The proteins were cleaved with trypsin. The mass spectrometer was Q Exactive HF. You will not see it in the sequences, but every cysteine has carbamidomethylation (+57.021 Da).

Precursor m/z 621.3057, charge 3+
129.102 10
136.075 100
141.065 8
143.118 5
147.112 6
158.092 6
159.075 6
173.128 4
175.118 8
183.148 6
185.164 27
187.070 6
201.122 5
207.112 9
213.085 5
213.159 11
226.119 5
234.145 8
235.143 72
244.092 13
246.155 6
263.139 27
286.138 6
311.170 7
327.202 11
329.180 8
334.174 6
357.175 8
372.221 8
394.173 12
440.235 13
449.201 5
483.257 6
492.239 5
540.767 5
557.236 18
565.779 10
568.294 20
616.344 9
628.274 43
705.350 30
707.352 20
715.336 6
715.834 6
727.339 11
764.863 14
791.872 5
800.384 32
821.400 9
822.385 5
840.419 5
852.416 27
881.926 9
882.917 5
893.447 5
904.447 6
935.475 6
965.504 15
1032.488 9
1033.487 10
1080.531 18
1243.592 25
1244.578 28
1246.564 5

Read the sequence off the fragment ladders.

Precursor m/z 621.3057 at 3+ works out to 1860.895 Da neutral mass.

y series, read from the C-terminus, beginning at water plus a proton (19.018):
y1 175.118: +156.100 = R
y2 246.155: +71.037 = A
y4 440.235: +194.080 = a gap (could be G + H, in either order)
y5 568.294: +128.059 = Q
y6 705.350: +137.056 = H
y7 852.416: +147.066 = F
y8 965.504: +113.088 = L/I
y9 1080.531: +115.027 = D
y10 1243.592: +163.061 = Y
Last y ion to MH+: 618.31 = residues not identified by this step

Reading the b ions from the N-terminus, with a proton (1.007) as the start:
b2 263.139: +262.132 = a gap (could be V + Y, in either order)
b3 334.174: +71.035 = A
b4 449.201: +115.027 = D

The complement of y 1243.592 lies 170.12 from b 449.201: a gap (could be A + V, or G + L/I, in either order)

Partial sequence: <gap 262.132>AD<gap 170.12>YDLFHQ<gap 194.080>AR. I and L are not distinguished.

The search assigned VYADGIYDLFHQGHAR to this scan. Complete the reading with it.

262.132 = VY (calculated 262.132)
170.12 = GI (calculated 170.106)
194.080 = GH (calculated 194.080)
Whole peptide: calculated 1860.891 Da, measured 1860.895.

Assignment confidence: confident
Peak assignments: imm(Y) at 136.08, a2 at 235.14, y14^2 at 800.38, y6 at 705.35, b2 at 263.14, y7 at 852.42, y10 at 1243.59, y12^2 at 707.35, y5 at 568.29, y9 at 1080.53, y8 at 965.50, y13^2 at 764.86, y4 at 440.24, int. ADG at 244.09, int. ADGI at 357.18, y1 at 175.12, int. AD-CO at 159.08, b3 at 334.17, y1-NH3 at 158.09, int. AD at 187.07, y8^2 at 483.26, int. DGI at 286.14, y2 at 246.16, b4 at 449.20, y9^2 at 540.77, y14-NH3^2 at 791.87